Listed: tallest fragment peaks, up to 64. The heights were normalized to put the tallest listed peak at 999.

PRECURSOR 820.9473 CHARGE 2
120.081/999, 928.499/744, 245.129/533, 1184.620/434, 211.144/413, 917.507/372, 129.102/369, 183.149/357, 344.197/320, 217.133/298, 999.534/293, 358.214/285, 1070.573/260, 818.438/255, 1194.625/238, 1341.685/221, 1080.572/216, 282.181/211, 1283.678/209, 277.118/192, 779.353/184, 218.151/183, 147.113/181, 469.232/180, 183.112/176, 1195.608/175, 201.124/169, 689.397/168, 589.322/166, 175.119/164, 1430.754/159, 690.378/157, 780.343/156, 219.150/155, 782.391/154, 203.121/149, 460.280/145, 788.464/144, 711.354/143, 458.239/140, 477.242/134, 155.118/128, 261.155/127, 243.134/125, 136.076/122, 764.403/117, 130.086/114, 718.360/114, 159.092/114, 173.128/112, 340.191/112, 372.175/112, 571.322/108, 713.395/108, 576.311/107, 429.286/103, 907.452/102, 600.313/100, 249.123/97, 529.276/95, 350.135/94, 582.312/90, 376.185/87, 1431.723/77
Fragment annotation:
mz,ion
120.081,F immonium
129.102,y1-H2O
130.086,y1-NH3
147.113,y1
183.149,a2
201.124,y2-NH3
211.144,b2
217.133,int. PF-CO
218.151,y2
243.134,int. IE
245.129,int. PF
282.181,int. API
344.197,int. PFV
358.214,b3
372.175,int. IEE
458.239,int. PFVN
460.280,y4
469.232,int. PIEE
529.276,int. PFVNA
571.322,b5
582.312,int. PIEEL
589.322,y5
600.313,int. PFVNAA
711.354,int. PIEELE
713.395,b7
718.360,y6
764.403,y14++
928.499,y8
999.534,y9
1070.573,y10
1184.620,y11
1283.678,y12
1430.754,y13
Interpretation: LPFVNAAPIEELEAK - very strong, 99%
Mods: none
Chemical formula: C76H121N17O23
Calculated mass: 1639.8821 Da
Precursor error: -1.3 ppm
Explained intensity: 63%
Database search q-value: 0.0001
Neutral mass: 1639.880 Da
Further peaks fit a co-eluting peptide: VTVFNYVQTELTAR, 2+, precursor 820.94. Ions: y1 175.119, y6 690.378, y7 818.438, y8 917.507, y9 1080.572, y11 1341.685

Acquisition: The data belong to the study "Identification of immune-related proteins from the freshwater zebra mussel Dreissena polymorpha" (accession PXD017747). Sample source (organism): Dreissena polymorpha. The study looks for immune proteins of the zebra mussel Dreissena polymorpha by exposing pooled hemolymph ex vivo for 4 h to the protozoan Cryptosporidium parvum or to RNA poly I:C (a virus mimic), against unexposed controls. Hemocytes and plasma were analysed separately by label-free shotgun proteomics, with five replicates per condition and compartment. The digesting enzyme was trypsin. The spectra were recorded on Q Exactive HF.